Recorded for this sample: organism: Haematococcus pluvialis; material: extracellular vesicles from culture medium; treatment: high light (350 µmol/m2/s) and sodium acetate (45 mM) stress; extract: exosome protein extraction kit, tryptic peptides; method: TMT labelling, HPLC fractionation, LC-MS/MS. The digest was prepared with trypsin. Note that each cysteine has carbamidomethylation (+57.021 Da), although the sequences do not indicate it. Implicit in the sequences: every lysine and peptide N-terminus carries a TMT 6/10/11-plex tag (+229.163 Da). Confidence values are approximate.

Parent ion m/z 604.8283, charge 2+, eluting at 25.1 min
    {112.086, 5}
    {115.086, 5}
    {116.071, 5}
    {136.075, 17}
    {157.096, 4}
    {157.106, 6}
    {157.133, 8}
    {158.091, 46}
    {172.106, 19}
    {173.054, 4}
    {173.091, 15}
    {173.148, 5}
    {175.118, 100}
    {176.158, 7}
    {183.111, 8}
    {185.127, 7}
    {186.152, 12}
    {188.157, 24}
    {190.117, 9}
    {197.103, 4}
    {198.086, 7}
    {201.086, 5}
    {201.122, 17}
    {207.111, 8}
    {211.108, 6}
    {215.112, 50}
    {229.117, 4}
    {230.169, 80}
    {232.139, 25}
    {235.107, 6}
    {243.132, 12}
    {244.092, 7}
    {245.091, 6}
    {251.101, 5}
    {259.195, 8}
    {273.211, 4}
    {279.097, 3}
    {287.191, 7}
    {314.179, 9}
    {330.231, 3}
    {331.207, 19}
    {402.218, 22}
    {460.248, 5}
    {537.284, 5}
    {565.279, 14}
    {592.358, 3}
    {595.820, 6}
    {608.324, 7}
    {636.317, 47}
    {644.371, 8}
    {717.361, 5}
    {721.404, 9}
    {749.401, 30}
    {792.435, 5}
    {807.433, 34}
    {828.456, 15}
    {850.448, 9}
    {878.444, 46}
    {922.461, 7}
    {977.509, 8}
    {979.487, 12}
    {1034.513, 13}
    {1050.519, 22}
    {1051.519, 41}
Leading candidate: GDYAIEVGR [confident, 99%]
Calculated mass: 1207.6400 Da; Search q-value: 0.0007; From protein: Nucleoside diphosphate kinase (HaLaN_21760, A0A6A0A7C4); Neutral mass: 1207.642 Da; Order taken from the database: none
Fragment matches:
175.118  y1
230.169  intact tag
215.112  y2-NH3
636.317  b4
158.091  y1-NH3
878.444  b6
807.433  y7
749.401  b5
232.139  y2
402.218  b2
331.207  y3
136.075  immonium Y
201.122  internal-EV-CO
565.279  b3
243.132  internal-IE
721.404  a5
314.179  y3-NH3
850.448  a6
644.371  y6
157.133  internal-AI-CO
259.195  a1
977.509  b7
207.111  internal-YA-CO
287.191  b1
922.461  y8
608.324  a4
185.127  internal-AI
211.108  internal-EV-H2O
157.106  y1-H2O
235.107  internal-YA
595.820  prec-H2O^2
537.284  a3
460.248  y4
251.101  internal-DY-CO
112.086  immonium R-NH3
229.117  internal-EV
157.096  internal-VG
279.097  internal-DY